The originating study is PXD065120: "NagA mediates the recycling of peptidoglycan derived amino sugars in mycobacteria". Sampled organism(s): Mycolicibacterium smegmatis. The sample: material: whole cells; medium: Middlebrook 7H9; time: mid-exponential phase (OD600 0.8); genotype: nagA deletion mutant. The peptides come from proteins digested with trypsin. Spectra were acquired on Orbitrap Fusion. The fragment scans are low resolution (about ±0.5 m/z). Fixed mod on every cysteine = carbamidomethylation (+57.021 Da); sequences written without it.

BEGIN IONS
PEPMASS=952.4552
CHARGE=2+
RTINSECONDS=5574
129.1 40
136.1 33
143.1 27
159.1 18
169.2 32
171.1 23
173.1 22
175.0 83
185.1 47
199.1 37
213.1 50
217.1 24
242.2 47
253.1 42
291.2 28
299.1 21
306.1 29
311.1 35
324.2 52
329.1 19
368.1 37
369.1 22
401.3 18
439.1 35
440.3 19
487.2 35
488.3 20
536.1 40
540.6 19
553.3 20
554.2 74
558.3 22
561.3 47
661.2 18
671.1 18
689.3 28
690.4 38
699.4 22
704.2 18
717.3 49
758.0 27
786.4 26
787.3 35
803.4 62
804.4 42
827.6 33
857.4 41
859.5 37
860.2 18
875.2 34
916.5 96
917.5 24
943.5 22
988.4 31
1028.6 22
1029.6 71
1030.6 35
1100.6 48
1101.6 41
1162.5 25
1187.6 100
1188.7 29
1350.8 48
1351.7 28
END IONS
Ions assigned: 136.1: imm Y, 159.1: a2, 169.2: b2-H2O, 175.0: y1, 306.1: b3-H2O, 324.2: b3, 439.1: b4, 536.1: b5-H2O, 554.2: b5, 561.3: y5, 689.3: a6, 690.4: y6, 699.4: b6-H2O, 717.3: b6, 786.4: y7-NH3 or b7-H2O, 803.4: y7, 859.5: y15²⁺, 875.2: b8, 916.5: y8, 917.5: y8 iso1, 943.5: parent-H2O²⁺, 988.4: b9, 1029.6: y9, 1030.6: y9 iso1, 1100.6: y10, 1101.6: y10 iso1, 1187.6: y11, 1188.7: y11 iso1, 1350.8: y12, 1351.7: y12 iso1
Possible identities:
  ADHDDYSAILLESLADR 99%
Monoisotopic mass: 1902.8959 Da | Intensity explained: 57% | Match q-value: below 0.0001 | Protein: Methionine synthase (metH, A0QZX6) | Taxon: Mycolicibacterium smegmatis | Observed mass: 1902.896 Da | Stretches of unproven order: A1-D2, S13-D16